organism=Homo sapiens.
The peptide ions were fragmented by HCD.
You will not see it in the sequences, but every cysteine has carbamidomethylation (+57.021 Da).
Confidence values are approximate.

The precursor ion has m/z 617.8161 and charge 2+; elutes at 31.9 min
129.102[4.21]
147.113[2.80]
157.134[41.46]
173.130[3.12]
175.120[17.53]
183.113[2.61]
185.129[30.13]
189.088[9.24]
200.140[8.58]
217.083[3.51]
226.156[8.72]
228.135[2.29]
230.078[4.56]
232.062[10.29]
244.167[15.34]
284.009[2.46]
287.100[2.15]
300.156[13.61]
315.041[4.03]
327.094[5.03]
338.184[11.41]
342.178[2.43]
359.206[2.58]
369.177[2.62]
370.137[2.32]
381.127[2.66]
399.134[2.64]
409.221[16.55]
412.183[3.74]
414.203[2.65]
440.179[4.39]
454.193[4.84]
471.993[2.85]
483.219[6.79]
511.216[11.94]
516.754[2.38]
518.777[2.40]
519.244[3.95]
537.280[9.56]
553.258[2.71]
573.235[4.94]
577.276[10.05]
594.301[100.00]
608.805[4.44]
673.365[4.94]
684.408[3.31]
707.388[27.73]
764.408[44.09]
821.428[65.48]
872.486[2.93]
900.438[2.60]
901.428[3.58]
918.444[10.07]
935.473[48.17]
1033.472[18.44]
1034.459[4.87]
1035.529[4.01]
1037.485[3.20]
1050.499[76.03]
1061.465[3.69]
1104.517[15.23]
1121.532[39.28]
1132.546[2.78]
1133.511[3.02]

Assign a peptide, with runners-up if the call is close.
IADNGGLGQAYR
ID confidence: 99%
Next best: none found

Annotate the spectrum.
175.120: y1, 338.184: y2, 409.221: y3, 537.280: y4, 594.301: y5, 707.388: y6, 764.408: y7, 821.428: y8, 935.473: y9, 1050.499: y10, 1121.532: y11, 185.129: b2, 300.156: b3, 414.203: b4, 577.276: y5-NH3, 918.444: y9-NH3, 1033.472: y10-NH3, 1104.517: y11-NH3, 454.193: b5-NH3, 511.216: b6-NH3, 157.134: a2, 608.805: prec-H2O++, 228.135: GGL internal, 230.078: DN internal, 287.100: DNG internal, 342.178: NGGL internal

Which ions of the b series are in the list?
b2, b3 and b4.